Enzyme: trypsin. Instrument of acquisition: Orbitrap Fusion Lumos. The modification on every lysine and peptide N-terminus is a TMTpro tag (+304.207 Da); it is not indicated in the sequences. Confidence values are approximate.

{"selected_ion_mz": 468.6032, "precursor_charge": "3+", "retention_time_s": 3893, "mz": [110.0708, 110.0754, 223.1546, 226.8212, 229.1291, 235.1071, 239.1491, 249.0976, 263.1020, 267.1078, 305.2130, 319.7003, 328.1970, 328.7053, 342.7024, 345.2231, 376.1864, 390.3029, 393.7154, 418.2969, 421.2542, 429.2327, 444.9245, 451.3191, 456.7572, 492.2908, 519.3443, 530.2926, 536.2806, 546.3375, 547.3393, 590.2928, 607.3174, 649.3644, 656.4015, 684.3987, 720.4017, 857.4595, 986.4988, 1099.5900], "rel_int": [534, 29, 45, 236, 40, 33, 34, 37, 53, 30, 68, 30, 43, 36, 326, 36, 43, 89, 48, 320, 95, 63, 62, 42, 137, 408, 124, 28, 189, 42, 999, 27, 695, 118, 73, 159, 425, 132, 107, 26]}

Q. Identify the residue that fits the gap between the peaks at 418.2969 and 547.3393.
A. With a residue mass of 129.0426, glutamine (Q) with deamidation matches the gap of 129.0424.

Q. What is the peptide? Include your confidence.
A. LQ(+0.98)HIDFVRA, probability 99%

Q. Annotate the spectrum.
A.
345.22 y3
492.29 y4
607.32 y5
720.40 y6
857.46 y7
429.23 y7++
986.50 y8
418.30 b1
547.34 b2
684.40 b3
342.70 b3++
456.76 b5++
530.29 b6++
229.13 y2-NH3
328.20 y3-NH3
590.29 y5-NH3
649.36 b8-NH3++
390.30 a1
519.34 a2
656.40 a3
235.11 int. DF-CO
263.10 int. DF
267.11 int. Q(+0.98)H
376.19 int. IDF
110.07 imm(H)
305.21 whole tag